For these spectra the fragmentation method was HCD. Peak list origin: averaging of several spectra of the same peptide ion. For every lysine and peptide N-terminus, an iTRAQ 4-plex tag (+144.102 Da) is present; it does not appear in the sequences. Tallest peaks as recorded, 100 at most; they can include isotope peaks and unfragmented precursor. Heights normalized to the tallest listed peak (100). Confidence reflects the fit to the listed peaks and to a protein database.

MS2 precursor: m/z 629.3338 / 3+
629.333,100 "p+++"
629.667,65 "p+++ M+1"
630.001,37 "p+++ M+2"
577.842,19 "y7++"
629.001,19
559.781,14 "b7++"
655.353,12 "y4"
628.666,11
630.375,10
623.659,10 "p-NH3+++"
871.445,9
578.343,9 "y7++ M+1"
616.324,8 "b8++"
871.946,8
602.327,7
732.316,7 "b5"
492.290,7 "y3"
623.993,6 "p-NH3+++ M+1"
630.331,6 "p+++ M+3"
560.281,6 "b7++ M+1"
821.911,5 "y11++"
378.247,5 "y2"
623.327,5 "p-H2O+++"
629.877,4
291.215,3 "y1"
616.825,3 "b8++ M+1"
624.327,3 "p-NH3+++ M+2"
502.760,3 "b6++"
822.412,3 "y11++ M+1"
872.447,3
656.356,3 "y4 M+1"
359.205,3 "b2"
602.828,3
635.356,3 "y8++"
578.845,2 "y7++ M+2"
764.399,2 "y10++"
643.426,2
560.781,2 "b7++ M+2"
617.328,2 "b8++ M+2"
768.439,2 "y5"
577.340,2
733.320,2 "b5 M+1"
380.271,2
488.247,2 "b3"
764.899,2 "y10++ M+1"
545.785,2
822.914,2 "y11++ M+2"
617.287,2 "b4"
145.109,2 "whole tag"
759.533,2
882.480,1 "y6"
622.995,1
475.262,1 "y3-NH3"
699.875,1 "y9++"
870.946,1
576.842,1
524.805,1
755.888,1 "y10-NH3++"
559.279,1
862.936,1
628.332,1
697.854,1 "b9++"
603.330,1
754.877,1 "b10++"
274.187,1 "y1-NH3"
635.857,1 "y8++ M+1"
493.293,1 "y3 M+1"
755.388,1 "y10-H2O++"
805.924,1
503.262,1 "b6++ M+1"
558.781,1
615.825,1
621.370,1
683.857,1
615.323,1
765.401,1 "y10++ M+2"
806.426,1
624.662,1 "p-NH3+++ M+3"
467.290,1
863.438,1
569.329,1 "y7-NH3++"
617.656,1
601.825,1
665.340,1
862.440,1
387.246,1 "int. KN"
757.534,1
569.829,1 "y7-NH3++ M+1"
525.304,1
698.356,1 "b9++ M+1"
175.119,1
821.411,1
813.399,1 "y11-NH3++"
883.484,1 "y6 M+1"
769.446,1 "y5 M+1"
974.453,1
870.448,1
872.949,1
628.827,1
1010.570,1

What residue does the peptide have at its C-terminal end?
Lysine, symbol K.

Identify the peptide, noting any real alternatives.
VDEEDKNIYNSK 99%

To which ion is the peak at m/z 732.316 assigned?
The identity of the m/z 732.316 peak is b5: the first 5 residues (VDEED), charge 1+.

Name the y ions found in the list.
y1, y2, y3, y4, y5, y6, y7, y8, y9, y10 and y11.